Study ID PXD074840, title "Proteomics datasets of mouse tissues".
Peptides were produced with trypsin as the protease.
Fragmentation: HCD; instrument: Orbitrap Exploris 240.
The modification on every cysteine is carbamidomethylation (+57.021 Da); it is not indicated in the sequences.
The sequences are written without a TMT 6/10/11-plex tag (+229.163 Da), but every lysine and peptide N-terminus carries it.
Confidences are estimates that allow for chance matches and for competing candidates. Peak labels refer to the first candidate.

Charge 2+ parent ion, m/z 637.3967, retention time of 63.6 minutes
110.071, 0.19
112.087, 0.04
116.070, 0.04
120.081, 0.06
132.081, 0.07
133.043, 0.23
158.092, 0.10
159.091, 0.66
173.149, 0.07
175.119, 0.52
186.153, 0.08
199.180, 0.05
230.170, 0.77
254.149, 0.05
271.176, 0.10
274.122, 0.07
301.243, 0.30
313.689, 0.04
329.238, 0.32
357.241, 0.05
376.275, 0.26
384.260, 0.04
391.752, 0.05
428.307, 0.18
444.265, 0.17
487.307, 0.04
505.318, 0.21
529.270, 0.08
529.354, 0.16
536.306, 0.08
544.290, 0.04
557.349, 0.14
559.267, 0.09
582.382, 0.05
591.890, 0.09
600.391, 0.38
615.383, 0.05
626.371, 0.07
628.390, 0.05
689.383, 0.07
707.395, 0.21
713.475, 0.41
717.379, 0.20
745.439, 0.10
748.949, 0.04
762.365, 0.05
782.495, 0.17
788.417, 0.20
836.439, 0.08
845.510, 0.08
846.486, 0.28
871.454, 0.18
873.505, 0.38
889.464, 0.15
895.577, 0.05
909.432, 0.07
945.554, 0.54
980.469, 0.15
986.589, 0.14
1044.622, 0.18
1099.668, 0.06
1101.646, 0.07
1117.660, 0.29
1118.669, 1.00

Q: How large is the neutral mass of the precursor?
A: The calculation (m/z − 1.00728) × 2 returns 1272.779 Da.

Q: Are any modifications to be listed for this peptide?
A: No, nothing to report.

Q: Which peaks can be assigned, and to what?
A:
m/z 230.170: cleaved tag
m/z 945.554: y8
m/z 175.119: y1
m/z 713.475: b5
m/z 873.505: b6
m/z 600.391: b4
m/z 329.238: b1
m/z 301.243: a1
m/z 846.486: y7
m/z 133.043: immonium C(cam)
m/z 428.307: b2
m/z 529.354: b3
m/z 986.589: b7
m/z 271.176: y2-NH3
m/z 158.092: y1-NH3
m/z 745.439: y6
m/z 845.510: a6
m/z 1099.668: b8
m/z 628.390: p-H2O²⁺
m/z 582.382: b4-H2O
m/z 544.290: y4-NH3
m/z 112.087: immonium R-NH3
m/z 384.260: y3-NH3

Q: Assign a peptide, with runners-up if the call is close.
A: VVTALCLLR
Chance of being right: 99%
Close rivals: none

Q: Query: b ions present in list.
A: b1, b2, b3, b4, b5, b6, b7 and b8.